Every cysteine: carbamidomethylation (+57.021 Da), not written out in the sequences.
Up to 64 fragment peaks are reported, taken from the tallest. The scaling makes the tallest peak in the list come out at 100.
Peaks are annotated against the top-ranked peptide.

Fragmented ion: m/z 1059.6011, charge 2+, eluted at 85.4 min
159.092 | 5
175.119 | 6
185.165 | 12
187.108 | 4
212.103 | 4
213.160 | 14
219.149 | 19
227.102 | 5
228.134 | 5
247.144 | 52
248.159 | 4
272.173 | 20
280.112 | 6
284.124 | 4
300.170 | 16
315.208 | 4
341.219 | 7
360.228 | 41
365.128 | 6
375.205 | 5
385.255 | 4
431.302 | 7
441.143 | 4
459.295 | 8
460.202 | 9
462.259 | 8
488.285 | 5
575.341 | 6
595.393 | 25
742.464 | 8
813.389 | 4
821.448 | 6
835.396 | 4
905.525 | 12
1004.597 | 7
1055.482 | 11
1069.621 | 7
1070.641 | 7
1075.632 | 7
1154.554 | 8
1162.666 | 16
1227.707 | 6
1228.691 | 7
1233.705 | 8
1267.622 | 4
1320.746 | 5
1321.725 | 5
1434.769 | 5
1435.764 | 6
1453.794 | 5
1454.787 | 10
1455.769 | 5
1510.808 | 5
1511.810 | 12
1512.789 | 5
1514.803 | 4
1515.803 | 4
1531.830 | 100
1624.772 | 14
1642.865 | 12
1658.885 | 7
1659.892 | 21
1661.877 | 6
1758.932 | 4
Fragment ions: 1531.830 is y14, 247.144 is b2, 360.228 is b3, 595.393 is y5, 1659.892 is y15, 272.173 is y2, 219.149 is a2, 1162.666 is y10, 213.160 is int VL, 905.525 is y7, 1642.865 is y15-NH3, 185.165 is int VL-CO, 1233.705 is y11, 742.464 is y6, 459.295 is b4, 431.302 is a4, 341.219 is int LVQ, 1004.597 is y8, 1075.632 is y9, 175.119 is y1, 821.448 is y15-H2O 2+, 1435.764 is y13 isotope, 1434.769 is y13, 228.134 is int VQ, 1320.746 is y12, 1515.803 is y14-NH3 isotope, 1758.932 is y16, 1514.803 is y14-NH3, 212.103 is int PN, 385.255 is y3
Candidate sequences:
* FVLVQPNSASAVYFPIIPR, 90%
Modifications: none
Precursor mass error: +9.6 ppm
Bond coverage: 16 of 18
From protein: CD109 antigen (DPMN_116580, A0A9D4QU28)
Protein positions: 937-955
Neutral mass: 2117.188 Da
Order not shown by the fragments: F1-V2, P15-I16

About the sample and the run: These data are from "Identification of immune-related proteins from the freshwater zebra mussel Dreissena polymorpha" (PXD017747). The analysed material came from Dreissena polymorpha. Enzyme: trypsin. Acquired on Q Exactive HF.